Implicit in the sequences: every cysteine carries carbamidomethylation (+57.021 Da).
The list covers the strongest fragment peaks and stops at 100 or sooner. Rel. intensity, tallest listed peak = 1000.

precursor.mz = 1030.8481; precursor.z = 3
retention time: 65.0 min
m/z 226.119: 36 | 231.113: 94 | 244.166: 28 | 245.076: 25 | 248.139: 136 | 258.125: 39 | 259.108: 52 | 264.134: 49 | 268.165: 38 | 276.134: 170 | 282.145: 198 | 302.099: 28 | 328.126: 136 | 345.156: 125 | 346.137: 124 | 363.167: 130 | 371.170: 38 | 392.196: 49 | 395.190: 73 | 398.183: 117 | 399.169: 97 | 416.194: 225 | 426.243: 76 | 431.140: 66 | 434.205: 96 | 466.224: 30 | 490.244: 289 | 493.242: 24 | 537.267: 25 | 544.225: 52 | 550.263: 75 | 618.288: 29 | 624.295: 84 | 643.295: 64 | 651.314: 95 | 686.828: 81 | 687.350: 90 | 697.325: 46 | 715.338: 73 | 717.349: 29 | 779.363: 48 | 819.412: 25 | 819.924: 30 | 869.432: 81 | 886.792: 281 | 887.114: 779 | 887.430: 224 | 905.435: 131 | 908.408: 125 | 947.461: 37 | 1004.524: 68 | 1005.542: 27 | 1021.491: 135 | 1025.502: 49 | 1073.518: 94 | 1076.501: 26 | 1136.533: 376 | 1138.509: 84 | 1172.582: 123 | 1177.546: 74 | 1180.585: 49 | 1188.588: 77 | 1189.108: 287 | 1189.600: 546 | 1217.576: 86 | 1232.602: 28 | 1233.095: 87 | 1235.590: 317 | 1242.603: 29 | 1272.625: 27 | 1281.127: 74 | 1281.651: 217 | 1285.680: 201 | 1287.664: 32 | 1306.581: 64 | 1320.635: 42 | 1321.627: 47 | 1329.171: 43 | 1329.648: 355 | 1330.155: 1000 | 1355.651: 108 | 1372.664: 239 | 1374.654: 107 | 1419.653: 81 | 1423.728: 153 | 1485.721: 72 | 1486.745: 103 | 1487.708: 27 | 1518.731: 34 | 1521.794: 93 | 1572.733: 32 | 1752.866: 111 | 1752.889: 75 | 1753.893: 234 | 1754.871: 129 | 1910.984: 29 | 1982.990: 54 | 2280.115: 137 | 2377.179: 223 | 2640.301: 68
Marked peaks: [(392.196, "y4"), (493.242, "y5"), (550.263, "y6"), (651.314, "y7"), (779.363, "y8"), (908.408, "y9"), (1021.491, "y10"), (1136.533, "y11"), (1235.590, "y12"), (1372.664, "y13"), (686.828, "y13 2+"), (1485.721, "y14"), (1752.889, "y17"), (1910.984, "y19"), (1188.588, "y24 2+"), (1329.171, "y27 2+"), (276.134, "b2"), (363.167, "b3"), (434.205, "b4"), (715.338, "b7"), (1180.585, "b12"), (1217.576, "y12-H2O"), (1355.651, "y13-NH3"), (819.412, "y16-H2O 2+"), (819.924, "y16-NH3 2+"), (947.461, "y19-NH3 2+"), (2640.301, "y27-NH3"), (258.125, "b2-H2O"), (259.108, "b2-NH3"), (345.156, "b3-H2O"), (346.137, "b3-NH3"), (416.194, "b4-H2O"), (697.325, "b7-H2O"), (1320.635, "b14-H2O"), (1321.627, "b14-NH3"), (248.139, "a2"), (264.134, "int(PPS-H2O)"), (268.165, "int(PAV)"), (282.145, "int(PPS)"), (395.190, "int(PPAE)")]
Interpretation: QFSAPPSPPAEASAPAVIHVDIEQTGTGGMK, very strong, 99%
Mods: none | Formula: C135H212N36O45S | Mass error: +3.1 ppm | Share of listed intensity explained: 33% | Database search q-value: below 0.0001 | Protein match: Lccl domain-containing protein (SMACR_05177, A0A8S8ZSJ7) | Organism: Sordaria macrospora

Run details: The sample comes from Sordaria macrospora. Conditions of this sample: strain: R19027 (wild type); genotype: wild type; genome: PRJNA391581; material: mycelium; time: 7 days; medium: BMM liquid medium; method: trypsin digestion, pH 8. enzyme=trypsin.